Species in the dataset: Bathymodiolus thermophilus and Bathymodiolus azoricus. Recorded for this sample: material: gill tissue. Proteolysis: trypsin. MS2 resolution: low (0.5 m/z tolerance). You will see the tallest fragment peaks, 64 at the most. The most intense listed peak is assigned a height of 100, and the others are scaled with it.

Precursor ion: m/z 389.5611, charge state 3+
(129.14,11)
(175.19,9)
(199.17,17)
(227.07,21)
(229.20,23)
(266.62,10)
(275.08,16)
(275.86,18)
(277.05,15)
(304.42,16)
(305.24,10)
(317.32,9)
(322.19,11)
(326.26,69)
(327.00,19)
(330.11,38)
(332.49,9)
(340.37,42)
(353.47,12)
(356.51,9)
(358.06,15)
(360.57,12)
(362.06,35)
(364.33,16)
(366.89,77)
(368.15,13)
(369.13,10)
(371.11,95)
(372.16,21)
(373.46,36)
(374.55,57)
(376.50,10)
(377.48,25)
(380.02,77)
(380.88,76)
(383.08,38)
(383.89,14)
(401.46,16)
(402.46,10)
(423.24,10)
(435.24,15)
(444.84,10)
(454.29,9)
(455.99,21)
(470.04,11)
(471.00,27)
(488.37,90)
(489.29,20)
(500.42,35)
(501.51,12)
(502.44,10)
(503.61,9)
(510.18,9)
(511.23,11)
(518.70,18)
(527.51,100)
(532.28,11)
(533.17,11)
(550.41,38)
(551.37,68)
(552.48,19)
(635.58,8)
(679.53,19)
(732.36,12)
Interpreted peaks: y3 (374.55), y4 (488.37), y6 (732.36), y6++ (366.89), y8++ (471.00), y9++ (527.51), b3 (364.33), b4 (435.24), b5 (532.28), b6 (679.53), b6++ (340.37), b8++ (454.29), y1-H2O (129.14), a2 (199.17), y4 13C (489.29)
Possible peptides:
#1 LLHAPFNNIK, probability 0.99
PTMs: none; Elemental formula: C55H87N15O13; Monoisotopic mass: 1165.6608 Da; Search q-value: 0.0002; Observed mass: 1165.661 Da